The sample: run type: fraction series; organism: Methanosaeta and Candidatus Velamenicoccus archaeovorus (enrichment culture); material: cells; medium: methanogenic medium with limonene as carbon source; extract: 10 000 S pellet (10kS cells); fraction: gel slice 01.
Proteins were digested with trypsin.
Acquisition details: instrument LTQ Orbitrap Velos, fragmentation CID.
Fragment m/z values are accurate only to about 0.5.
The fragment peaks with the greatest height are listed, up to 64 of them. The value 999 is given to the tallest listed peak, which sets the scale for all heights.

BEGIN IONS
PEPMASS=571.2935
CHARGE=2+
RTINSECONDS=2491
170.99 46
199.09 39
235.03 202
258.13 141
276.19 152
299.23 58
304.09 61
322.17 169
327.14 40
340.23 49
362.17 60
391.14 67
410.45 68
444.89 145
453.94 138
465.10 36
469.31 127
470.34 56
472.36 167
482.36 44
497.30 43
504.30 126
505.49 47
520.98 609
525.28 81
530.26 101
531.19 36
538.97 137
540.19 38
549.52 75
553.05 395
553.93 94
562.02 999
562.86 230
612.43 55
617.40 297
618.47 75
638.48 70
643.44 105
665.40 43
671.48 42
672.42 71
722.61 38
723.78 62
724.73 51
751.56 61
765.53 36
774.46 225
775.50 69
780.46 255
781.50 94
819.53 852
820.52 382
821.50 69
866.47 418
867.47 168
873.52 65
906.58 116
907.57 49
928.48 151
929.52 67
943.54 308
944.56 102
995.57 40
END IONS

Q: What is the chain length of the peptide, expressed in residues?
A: 9 residues.

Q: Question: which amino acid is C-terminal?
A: It is lysine (K).

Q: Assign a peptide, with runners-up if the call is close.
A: TPYYLIDEK [99%]

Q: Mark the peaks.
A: 199.09 is b2, 258.13 is y2-H2O, 276.19 is y2, 362.17 is b3, 391.14 is y3, 472.36 is y7++, 497.30 is a4, 504.30 is y4, 505.49 is y4 13C, 520.98 is y8++, 525.28 is b4, 562.02 is precursor-H2O++, 617.40 is y5, 618.47 is y5 13C, 638.48 is b5, 751.56 is b6, 780.46 is y6, 781.50 is y6 13C, 866.47 is b7, 867.47 is b7 13C, 943.54 is y7, 944.56 is y7 13C, 995.57 is b8

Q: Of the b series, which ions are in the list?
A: b2, b3, b4, b5, b6, b7 and b8.

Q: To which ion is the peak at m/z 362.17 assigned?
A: m/z 362.17 represents b3, namely the first 3 residues (TPY), charge 1+.